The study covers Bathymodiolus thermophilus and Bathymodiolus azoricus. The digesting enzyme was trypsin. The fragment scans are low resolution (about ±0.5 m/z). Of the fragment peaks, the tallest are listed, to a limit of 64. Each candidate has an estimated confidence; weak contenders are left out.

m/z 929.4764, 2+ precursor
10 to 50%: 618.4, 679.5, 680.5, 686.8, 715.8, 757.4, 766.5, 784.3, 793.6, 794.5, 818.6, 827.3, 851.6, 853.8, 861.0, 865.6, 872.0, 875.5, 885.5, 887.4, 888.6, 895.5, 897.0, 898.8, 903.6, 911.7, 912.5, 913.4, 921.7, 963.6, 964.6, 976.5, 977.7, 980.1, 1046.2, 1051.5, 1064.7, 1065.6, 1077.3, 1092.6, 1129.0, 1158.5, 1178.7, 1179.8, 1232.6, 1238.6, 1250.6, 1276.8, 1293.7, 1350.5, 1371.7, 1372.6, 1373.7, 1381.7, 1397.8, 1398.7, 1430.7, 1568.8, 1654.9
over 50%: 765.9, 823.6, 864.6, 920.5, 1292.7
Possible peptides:
* VIDTHNNTVANAFGLSGK (very strong)
Theoretical neutral mass: 1856.9381 Da
Explained intensity: 49%
Measured neutral mass: 1856.938 Da
Peak assignments:
prec-H2O^2+ 920.5
y15^2+ 765.9
y16^2+ 823.6
y13 1292.7
y9 864.6
y8 793.6
b10 1065.6
y9 M+1 865.6
y11 1064.7
b12 1250.6
y12 1178.7
y10 963.6
y7 679.5
b6 680.5
y13 M+1 1293.7
b13 1397.8
b13 M+1 1398.7
b9-H2O 976.5
y10 M+1 964.6
b16 1654.9
b8 895.5
b12-H2O 1232.6